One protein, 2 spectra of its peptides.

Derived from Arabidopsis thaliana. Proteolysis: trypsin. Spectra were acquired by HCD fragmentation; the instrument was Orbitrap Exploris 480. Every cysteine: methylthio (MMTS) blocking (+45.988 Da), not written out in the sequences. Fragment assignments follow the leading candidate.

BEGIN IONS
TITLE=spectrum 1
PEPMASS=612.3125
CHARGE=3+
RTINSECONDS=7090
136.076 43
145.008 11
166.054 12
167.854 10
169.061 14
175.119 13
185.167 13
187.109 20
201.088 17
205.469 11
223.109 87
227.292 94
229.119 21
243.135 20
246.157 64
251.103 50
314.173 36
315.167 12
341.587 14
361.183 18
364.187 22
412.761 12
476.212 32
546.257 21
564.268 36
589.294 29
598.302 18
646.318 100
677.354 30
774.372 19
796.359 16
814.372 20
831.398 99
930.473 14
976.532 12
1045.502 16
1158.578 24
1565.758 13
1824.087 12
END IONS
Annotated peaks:
y_1 +R: 175.119
y_2 +A: 246.157
y_3 +D: 361.183
y_4 +D: 476.212
y_5 +L: 589.294
y_6 +G: 646.318
y_7 +Q: 774.372
y_8 +G: 831.398
y_9 +V: 930.473
y_10 +D: 1045.502
y_11 +L: 1158.578
b_2 +SY: 251.103
b_3 +L: 364.187
b_5 +EA: 564.268
b_6 +I: 677.354
y_8-NH3: 814.372
b_5-H2O: 546.257
a_2: 223.109
int(EA): 201.088
int(LD): 229.119
int(LE): 243.135
int(LEA): 314.173
Imm-Y: 136.076
Best match: SYLEAILDVGQGLDDAR 99%

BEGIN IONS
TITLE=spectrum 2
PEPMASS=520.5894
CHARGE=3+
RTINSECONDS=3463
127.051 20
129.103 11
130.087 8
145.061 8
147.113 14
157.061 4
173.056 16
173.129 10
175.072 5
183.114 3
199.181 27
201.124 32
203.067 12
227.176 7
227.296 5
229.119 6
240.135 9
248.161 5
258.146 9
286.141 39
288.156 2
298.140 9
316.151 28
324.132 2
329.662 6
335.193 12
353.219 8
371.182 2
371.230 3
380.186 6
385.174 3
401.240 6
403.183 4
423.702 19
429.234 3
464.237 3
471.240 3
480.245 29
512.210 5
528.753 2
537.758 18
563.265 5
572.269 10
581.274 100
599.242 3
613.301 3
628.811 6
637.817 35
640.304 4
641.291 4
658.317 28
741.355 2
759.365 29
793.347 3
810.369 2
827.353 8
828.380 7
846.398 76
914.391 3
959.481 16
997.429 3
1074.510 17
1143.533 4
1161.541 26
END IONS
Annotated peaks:
y_1 +K: 147.113
y_2 +T: 248.161
y_3 +S: 335.193
y_4 +E: 464.237
y_6 +HG: 658.317
y_6++: 329.662
y_7 +T: 759.365
y_7++: 380.186
y_8 +S: 846.398
y_8++: 423.702
y_9 +I: 959.481
y_9++: 480.245
y_10 +D: 1074.510
y_10++: 537.758
y_11 +S: 1161.541
y_11++: 581.274
y_12++ +I: 637.817
b_2 +GD: 173.056
b_3 +I: 286.141
y_1-H2O: 129.103
y_1-NH3: 130.087
y_6-H2O: 640.304
y_6-NH3: 641.291
y_7-H2O: 741.355
y_7-H2O++: 371.182
y_8-H2O: 828.380
y_9-H2O++: 471.240
y_10-H2O++: 528.753
y_11-H2O: 1143.533
y_11-H2O++: 572.269
y_12-H2O++: 628.811
a_2: 145.061
a_3: 258.146
int(IS-CO): 173.129
int(SD-CO): 175.072
int(IS-H2O): 183.114
int(II-CO): 199.181
int(IS): 201.124
int(SD): 203.067
int(II): 227.176
int(DI): 229.119
int(ISD-H2O): 298.140
int(ISD): 316.151
int(HGE): 324.132
int(SDIS): 403.183
int(DIIS): 429.234
Best match: GDIISDISTHGESTK 99%

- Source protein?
  Sucrose-phosphate synthase 1 (SPS1, Q94BT0).

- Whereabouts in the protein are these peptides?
  SYLEAILDVGQGLDDAR (9-25), GDIISDISTHGESTK (130-144).

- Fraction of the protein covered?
  3% of the protein: 32 of 1043 residues.